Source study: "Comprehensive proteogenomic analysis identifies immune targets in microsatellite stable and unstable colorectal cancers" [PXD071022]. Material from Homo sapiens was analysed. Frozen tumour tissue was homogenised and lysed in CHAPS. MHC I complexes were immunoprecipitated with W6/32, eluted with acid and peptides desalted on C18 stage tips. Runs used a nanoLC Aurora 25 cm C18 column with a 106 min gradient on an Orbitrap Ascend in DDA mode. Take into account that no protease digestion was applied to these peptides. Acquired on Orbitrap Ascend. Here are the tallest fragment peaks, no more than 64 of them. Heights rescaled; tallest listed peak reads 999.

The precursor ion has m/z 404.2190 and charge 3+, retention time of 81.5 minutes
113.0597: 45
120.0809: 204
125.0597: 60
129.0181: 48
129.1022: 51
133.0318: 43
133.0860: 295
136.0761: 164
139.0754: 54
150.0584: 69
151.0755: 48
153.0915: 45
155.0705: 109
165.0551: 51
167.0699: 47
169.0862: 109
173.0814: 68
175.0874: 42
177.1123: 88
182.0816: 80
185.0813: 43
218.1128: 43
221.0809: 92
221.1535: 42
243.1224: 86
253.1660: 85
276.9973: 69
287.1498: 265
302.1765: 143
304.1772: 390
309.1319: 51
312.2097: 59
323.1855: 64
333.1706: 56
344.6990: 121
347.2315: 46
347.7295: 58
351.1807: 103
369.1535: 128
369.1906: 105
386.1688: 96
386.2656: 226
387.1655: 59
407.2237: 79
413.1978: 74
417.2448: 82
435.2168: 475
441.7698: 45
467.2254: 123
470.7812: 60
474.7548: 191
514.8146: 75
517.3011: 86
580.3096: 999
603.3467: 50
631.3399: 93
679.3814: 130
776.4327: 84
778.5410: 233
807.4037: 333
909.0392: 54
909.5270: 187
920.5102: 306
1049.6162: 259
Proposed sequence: FRMPVLREY - high
Elemental formula: C56H87N15O13S; Calculated mass: 1209.6328 Da; Precursor error: +1.9 ppm; Bonds covered: 6 of 8; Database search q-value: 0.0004; Taxon: Homo sapiens; Neutral mass: 1209.635 Da; Residues the ladder does not order: F1-R2, R7-E8
Explained peaks:
m/z 120.0809: immonium F
m/z 136.0761: immonium Y
m/z 182.0816: y1
m/z 218.1128: b3^2
m/z 287.1498: b2-NH3
m/z 304.1772: b2
m/z 407.2237: a3
m/z 435.2168: b3
m/z 467.2254: y3
m/z 580.3096: y4
m/z 603.3467: a5
m/z 631.3399: b5
m/z 679.3814: y5
m/z 776.4327: y6